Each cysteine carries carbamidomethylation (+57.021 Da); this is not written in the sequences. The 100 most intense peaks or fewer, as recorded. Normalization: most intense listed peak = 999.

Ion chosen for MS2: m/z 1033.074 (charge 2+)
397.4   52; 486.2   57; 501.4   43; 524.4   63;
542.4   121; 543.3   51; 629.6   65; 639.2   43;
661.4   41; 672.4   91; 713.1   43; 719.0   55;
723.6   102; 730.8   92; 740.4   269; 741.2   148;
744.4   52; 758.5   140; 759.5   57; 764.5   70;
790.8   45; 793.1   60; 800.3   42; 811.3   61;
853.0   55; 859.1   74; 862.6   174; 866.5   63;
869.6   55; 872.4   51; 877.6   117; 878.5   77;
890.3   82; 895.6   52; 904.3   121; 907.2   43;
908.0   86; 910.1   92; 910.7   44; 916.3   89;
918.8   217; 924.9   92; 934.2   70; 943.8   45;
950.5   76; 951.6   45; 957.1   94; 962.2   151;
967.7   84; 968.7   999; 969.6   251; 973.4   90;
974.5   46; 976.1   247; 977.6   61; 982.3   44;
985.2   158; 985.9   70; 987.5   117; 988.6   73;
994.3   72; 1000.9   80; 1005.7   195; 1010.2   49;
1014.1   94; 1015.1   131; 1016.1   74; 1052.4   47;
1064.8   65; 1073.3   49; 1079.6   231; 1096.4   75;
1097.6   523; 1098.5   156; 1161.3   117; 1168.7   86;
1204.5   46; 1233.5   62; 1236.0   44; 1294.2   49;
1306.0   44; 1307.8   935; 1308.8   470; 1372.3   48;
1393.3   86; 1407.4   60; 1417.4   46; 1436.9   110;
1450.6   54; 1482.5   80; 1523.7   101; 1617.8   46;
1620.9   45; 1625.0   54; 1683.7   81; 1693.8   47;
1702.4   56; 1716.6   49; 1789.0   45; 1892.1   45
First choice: VVLETSEPLEPQAGEIVVR (confidence 99%)
Molecular formula: C91H153N23O31
Backbone bonds with an ion: 9 of 18
Residues the ladder does not order: P8-E10, P11-A13, G14-E15, I16-R19
What each peak is:
- 968.7: y9
- 1307.8: y12
- 1097.6: y10 or b10
- 1308.8: y12 isotope
- 740.4: b7-18
- 969.6: y9 isotope
- 1079.6: b10-18 or y10-18
- 741.2: b7-18 isotope
- 758.5: b7
- 542.4: b5
- 877.6: y16^2+
- 1436.9: y13
- 1523.7: y14
- 672.4: y6
- 934.2: y17^2+
- 629.6: b6
- 524.4: b5-18
- 759.5: b7 isotope
- 486.2: y4
- 719.0: y13^2+
- 1625.0: y15
- 543.3: b5 isotope

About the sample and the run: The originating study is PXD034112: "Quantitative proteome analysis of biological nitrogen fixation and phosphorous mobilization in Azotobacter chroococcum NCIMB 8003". Label-free quantitative proteomics of the free-living diazotroph Azotobacter chroococcum grown under nitrogen-fixing (diazotrophic) and/or phosphorus-mobilizing conditions. Cells were sampled at matched growth and consumption rates to compare proteome changes between conditions. The dataset was later reanalysed to test how statistical methods affect functional enrichment. Conditions of this sample: organism: Azotobacter chroococcum; strain: NCIMB 8003; material: cells. Cleaved with trypsin. Precursors were fragmented using CID; instrument: Orbitrap Fusion. The fragment scans are low resolution (about ±0.5 m/z).